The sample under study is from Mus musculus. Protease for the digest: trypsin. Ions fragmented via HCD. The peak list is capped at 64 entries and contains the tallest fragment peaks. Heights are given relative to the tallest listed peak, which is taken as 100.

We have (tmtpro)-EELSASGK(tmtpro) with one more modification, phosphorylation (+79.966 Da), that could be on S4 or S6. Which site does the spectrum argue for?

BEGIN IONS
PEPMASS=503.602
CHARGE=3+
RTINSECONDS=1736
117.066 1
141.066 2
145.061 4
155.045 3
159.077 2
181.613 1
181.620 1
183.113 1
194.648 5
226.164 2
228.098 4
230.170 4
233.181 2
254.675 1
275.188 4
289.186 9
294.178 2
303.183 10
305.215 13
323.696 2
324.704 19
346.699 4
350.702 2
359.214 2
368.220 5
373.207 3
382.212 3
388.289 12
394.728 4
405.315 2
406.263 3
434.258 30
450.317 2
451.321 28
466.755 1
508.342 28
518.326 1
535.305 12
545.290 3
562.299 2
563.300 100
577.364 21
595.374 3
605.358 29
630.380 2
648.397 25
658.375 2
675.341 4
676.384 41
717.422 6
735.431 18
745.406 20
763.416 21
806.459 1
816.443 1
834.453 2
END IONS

The evidence from y_3 at 675.341, b_4 at 763.416 and b_5 at 834.453 fits S6 and not S4. site: S6 | peptide: (tmtpro)-EELSAS(ph)GK(tmtpro).

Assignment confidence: secure, 99%
Matched peaks:
b_2	563.300
b_3	676.384
b_1	434.258
y_1	451.321
y_2	508.342
y_3-H3PO4	577.364
b_4	763.416
b_4-H2O	745.406
y_4-H3PO4²⁺	324.704
y_5-H3PO4	735.431
tag ion	305.215
a_2	535.305
y_3-H3PO4²⁺	289.186
y_5-H3PO4²⁺	368.220
y_3	675.341
b_2-H2O	545.290
a_1	406.263
b_5	834.453
y_1²⁺	226.164
int(SA-H2O)	141.066
int(SA)	159.077
b_3-H2O	658.375
b_5-H2O	816.443
y_2²⁺	254.675
a_5	806.459